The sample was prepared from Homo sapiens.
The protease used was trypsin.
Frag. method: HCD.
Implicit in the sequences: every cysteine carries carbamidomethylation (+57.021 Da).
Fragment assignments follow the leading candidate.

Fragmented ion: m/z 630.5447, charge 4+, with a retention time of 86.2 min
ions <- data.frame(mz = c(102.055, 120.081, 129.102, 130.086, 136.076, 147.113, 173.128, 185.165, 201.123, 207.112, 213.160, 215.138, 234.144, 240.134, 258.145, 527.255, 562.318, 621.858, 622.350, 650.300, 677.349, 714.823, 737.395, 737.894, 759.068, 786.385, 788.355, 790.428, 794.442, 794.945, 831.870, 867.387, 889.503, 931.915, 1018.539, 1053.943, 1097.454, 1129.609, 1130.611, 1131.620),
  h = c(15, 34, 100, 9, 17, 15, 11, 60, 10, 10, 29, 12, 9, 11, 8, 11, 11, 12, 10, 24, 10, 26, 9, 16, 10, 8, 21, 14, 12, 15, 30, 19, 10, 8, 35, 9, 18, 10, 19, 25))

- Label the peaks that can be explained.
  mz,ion
147.11,y1
527.26,y4
650.30,y11^2
714.82,y12^2
788.36,y13^2
831.87,y14^2
867.39,y15^2
931.92,y16^2
1053.94,y18^2
1097.45,y19^2
213.16,b2
786.39,b7
129.10,y1-H2O
130.09,y1-NH3
258.15,y2-H2O
185.17,a2
173.13,int(LS-CO)
201.12,int(LS)
102.06,E immonium
120.08,F immonium

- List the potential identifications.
  LVLSDEEASFESEQANKDHNEK [near certain]

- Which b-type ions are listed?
  b2 and b7.